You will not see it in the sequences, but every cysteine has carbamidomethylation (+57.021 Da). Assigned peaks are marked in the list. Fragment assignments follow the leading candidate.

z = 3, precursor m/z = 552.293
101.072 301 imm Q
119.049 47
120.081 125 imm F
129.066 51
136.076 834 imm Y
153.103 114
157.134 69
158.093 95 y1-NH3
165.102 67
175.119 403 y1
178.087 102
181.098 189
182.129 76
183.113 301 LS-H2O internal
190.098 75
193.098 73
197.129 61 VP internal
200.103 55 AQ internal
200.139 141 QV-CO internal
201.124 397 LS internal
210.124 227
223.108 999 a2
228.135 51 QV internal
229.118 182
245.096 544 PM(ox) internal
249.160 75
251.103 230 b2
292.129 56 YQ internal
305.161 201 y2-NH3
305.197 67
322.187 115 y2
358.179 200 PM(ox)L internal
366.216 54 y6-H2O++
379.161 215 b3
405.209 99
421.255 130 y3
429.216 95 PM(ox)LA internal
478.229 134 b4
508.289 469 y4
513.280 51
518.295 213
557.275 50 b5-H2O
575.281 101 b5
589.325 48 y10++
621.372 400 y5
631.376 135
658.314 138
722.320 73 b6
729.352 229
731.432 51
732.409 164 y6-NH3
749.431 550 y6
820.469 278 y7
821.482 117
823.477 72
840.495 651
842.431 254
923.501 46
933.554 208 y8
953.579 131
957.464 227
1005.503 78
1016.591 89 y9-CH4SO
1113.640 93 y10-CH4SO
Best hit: SYQVPM(ox)LAQLSVFR 0.99
Mods: oxidation on M6
Cleavages seen: 12 of 13
From protein: Glia-derived nexin (SERPINE2, P07093)
Location: 214-227
Protein's organism: Homo sapiens
Order not shown by the fragments: S1-Y2

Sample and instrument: The sample derives from Homo sapiens. Digest: trypsin. The technique used to fragment the peptides was HCD.